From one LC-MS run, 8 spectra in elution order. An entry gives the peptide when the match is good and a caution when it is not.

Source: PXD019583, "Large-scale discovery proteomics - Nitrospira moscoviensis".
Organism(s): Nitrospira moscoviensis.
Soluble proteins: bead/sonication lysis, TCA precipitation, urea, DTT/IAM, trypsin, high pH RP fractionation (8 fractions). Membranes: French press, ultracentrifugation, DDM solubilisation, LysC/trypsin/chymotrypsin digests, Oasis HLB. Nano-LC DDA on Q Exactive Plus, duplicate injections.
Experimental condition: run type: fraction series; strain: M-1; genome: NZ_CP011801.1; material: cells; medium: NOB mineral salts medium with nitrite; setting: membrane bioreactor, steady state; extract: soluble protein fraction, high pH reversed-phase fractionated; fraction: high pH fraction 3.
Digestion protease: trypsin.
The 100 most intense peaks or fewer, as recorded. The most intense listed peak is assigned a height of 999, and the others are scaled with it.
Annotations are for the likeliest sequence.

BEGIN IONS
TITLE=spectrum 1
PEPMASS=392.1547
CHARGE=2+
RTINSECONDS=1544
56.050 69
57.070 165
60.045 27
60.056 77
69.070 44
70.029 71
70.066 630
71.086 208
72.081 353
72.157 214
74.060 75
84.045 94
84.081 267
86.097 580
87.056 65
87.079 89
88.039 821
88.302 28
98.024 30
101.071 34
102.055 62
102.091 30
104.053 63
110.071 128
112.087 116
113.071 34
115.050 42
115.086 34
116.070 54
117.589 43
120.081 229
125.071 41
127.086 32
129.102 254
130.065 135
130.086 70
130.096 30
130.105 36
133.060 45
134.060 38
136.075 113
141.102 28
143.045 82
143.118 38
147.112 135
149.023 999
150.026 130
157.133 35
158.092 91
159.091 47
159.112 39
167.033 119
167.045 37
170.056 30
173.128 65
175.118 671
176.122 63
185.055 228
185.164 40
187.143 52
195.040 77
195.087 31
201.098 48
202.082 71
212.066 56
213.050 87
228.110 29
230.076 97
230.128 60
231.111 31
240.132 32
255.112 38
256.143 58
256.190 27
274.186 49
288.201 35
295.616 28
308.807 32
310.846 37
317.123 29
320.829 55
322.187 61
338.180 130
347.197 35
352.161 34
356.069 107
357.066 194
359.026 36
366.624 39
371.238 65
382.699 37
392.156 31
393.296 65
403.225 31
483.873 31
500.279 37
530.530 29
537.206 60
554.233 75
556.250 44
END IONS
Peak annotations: nothing assigned
Interpretation: no peptide assigned
Measured neutral mass: 782.295 Da

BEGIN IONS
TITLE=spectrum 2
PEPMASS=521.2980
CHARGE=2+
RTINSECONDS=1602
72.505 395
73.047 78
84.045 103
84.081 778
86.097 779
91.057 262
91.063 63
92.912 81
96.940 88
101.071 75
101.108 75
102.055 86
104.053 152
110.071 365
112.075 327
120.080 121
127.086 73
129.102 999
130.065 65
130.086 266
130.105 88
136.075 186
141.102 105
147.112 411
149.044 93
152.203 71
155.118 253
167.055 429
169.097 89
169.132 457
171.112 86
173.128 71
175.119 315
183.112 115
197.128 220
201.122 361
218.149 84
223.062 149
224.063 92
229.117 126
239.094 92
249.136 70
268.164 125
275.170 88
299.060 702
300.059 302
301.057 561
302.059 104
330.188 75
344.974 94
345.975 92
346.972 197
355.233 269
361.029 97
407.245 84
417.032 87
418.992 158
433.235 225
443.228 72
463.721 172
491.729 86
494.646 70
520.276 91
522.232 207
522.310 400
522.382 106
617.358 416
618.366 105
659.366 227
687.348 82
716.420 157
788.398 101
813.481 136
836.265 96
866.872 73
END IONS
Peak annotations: nothing assigned
Interpretation: no reliable match
Measured neutral mass: 1040.581 Da

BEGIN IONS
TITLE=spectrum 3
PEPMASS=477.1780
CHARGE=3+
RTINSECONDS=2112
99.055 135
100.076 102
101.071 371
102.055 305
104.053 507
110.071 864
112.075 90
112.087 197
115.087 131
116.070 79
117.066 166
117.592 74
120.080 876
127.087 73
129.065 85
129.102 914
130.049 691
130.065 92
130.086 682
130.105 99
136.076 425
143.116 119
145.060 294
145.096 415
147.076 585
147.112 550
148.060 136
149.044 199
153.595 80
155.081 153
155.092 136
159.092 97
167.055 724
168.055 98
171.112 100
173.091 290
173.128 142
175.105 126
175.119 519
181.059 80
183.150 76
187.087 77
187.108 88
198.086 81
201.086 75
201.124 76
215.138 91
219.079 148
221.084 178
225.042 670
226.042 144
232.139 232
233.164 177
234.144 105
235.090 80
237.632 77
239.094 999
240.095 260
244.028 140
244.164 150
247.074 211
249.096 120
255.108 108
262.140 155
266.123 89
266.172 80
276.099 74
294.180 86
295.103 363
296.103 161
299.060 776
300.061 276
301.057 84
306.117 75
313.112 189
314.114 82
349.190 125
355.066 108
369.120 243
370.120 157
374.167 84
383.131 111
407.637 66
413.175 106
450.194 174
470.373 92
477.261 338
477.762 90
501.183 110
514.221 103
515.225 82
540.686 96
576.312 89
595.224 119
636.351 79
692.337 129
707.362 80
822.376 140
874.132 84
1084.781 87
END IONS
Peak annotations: nothing assigned
Interpretation: no reliable match
Measured neutral mass: 1428.512 Da

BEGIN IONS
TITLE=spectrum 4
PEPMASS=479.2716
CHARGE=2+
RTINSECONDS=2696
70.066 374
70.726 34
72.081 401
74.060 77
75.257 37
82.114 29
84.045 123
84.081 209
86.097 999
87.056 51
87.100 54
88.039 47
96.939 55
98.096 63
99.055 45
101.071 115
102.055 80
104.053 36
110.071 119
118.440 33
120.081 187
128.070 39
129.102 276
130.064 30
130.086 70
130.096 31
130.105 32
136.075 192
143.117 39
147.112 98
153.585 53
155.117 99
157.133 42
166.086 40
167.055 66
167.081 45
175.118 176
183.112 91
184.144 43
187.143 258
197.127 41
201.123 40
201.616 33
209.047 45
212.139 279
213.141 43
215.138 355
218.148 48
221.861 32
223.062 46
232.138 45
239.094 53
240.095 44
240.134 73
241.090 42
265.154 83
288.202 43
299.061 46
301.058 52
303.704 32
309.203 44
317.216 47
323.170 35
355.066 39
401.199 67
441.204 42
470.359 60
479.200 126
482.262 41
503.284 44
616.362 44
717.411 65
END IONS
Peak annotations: nothing assigned
Interpretation: no confident match
Measured neutral mass: 956.529 Da

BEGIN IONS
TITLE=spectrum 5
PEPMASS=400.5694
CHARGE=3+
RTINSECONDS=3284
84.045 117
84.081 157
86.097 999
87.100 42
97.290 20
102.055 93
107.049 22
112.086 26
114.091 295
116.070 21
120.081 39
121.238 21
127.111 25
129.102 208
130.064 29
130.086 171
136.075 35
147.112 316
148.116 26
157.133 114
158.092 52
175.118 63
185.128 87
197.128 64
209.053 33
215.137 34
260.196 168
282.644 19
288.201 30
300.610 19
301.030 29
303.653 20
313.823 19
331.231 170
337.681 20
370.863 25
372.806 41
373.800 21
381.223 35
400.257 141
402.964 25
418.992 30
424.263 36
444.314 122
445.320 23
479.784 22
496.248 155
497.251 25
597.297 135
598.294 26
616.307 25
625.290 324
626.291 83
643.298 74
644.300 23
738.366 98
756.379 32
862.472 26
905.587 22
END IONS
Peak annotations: 147.112 y1 +K; 260.196 y2 +L; 331.231 y3 +A; 444.314 y4 +L; 643.298 b5; 756.379 b6 +L; 129.102 y1-H2O; 130.086 y1-NH3; 381.223 b3-H2O; 496.248 b4-H2O; 625.290 b5-H2O; 738.366 b6-H2O; 102.055 a1; 215.137 a2; 157.133 int(LA-CO); 185.128 int(LA); 84.045 imm(E-H2O); 84.081 imm(K-NH3); 86.097 imm(L/I); 112.086 imm(R-NH3); 87.100 imm(L/I) 13C; 148.116 y1 13C; 445.320 y4 13C; 497.251 b4-H2O 13C; 626.291 b5-H2O 13C; 644.300 b5 13C
Interpretation: EIRDELLALK
Confidence: highly likely
Cleavages seen: 5 of 9; Species: Nitrospira moscoviensis; Measured neutral mass: 1198.686 Da

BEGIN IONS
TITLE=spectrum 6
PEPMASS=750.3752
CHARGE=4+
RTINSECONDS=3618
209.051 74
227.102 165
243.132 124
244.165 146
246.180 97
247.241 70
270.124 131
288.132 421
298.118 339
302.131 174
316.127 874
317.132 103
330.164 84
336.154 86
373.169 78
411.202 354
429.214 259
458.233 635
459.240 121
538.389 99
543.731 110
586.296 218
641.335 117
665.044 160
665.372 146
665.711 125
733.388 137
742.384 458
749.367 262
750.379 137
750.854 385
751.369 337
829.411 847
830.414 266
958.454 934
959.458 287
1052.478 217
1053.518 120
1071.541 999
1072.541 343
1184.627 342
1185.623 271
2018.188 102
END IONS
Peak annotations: nothing assigned
Interpretation: no reliable match
Measured neutral mass: 2997.472 Da
Some peaks fit a peptide that may have been co-isolated: EWIIESGVQPGER (2+, m/z 750.38): 316.127 b2; 429.214 b3; 458.233 y4; 586.296 y5; 742.384 y7; 829.411 y8; 958.454 y9; 1071.541 y10; 1184.627 y11

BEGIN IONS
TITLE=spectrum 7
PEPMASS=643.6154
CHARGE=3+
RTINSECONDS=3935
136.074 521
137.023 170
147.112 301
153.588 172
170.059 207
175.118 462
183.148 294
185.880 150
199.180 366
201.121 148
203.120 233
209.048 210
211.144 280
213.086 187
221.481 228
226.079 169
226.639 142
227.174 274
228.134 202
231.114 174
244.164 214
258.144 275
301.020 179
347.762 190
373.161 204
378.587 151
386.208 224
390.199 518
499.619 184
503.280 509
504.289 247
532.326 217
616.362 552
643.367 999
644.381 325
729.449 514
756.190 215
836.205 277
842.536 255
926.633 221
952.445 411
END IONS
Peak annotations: nothing assigned
Interpretation: unknown
Measured neutral mass: 1927.824 Da

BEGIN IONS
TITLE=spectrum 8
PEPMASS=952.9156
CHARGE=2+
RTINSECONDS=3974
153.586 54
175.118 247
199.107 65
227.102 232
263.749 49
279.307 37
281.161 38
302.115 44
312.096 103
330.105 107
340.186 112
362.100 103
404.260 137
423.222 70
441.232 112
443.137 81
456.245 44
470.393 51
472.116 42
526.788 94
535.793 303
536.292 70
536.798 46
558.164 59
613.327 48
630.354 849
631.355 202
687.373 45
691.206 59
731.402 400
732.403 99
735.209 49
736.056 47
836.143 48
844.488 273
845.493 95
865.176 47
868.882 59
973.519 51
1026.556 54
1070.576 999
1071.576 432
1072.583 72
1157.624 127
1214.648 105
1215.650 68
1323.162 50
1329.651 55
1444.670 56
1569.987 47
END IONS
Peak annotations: nothing assigned
Interpretation: no peptide assigned
Measured neutral mass: 1903.817 Da